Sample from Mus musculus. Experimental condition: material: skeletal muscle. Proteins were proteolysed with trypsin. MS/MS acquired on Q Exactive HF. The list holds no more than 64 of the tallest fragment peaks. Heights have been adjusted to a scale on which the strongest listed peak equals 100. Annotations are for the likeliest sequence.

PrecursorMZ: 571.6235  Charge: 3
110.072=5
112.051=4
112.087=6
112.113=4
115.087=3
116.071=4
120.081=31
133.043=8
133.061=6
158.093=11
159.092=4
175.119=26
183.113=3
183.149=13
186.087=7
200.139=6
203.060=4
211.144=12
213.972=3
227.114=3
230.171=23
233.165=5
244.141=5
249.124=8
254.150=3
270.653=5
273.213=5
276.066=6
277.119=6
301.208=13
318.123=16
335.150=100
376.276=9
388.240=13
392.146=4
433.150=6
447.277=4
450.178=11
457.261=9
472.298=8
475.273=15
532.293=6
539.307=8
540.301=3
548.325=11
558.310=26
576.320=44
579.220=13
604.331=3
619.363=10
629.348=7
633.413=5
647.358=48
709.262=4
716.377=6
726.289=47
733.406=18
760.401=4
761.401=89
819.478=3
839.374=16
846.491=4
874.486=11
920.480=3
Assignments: y2 at 335.150; b6 at 761.401; b5 at 647.358; y5 at 726.289; b4 at 576.320; immonium F at 120.081; b4-H2O at 558.310; y1 at 175.119; cleaved tag at 230.171; a6 at 733.406; y2-NH3 at 318.123; y6 at 839.374; b3 at 475.273; b2 at 388.240; y4 at 579.220; b1 at 301.208; y3 at 450.178; b7 at 874.486; a4 at 548.325; y1-NH3 at 158.093; a5 at 619.363; b3-H2O at 457.261; immonium C(cam) at 133.043; int(FE-CO) at 249.124; b5-H2O at 629.348; int(AN) at 186.087; y3-NH3 at 433.150; immonium R-NH3 at 112.087; int(DC(+57.02)) at 276.066; int(FE) at 277.119; a1 at 273.213; a7 at 846.491; int(FED) at 392.146; y5-NH3 at 709.262; a3 at 447.277
Call: (+229.16)-ASSTANLIFEDC(+57.02)R
Estimated probability: 99%
Modifications: a TMT 6/10/11-plex tag on the N-terminus and carbamidomethylation on C12; Formula: C69[13C]4H118N19[15N]O25S; Error: +4.9 ppm; Intensity explained: 82%; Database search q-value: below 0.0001; Organism: Mus musculus; Precursor neutral mass: 1711.849 Da; Order not shown by the fragments: none